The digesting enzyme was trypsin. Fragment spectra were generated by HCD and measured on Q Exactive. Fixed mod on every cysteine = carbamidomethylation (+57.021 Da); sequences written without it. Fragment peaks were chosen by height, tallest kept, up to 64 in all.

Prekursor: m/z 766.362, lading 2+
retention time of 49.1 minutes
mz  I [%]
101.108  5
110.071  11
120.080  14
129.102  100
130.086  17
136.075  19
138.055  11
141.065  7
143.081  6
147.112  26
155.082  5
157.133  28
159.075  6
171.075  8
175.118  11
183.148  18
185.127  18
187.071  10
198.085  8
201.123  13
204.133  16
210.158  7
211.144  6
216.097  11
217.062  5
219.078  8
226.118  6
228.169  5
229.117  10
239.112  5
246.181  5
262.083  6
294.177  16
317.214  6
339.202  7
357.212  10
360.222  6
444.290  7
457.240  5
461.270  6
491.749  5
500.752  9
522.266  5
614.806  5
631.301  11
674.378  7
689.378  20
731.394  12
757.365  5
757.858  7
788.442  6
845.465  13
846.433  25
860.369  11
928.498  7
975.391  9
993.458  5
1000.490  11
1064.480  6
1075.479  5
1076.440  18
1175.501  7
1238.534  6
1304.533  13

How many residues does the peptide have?
Peptide length = 14 residues.

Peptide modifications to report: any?
No, none to report.

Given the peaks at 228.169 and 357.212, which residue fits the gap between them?
The spacing of 129.043 matches glutamate (E), whose residue mass is 129.043.

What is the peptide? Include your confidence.
KVEVTDGGDSSYFK (confidence 99%)

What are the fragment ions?
101.108 a1 | 120.080 imm. F | 129.102 y1-H2O | 130.086 y1-NH3 | 136.075 imm. Y | 147.112 y1 | 210.158 b2-H2O | 211.144 b2-NH3 | 228.169 b2 | 294.177 y2 | 339.202 b3-H2O | 357.212 b3 | 457.240 y3 | 631.301 y5 | 757.365 parent-H2O^2+ | 860.369 y8 | 975.391 y9 | 1075.479 b11 | 1076.440 y10 | 1175.501 y11 | 1238.534 b12 | 1304.533 y12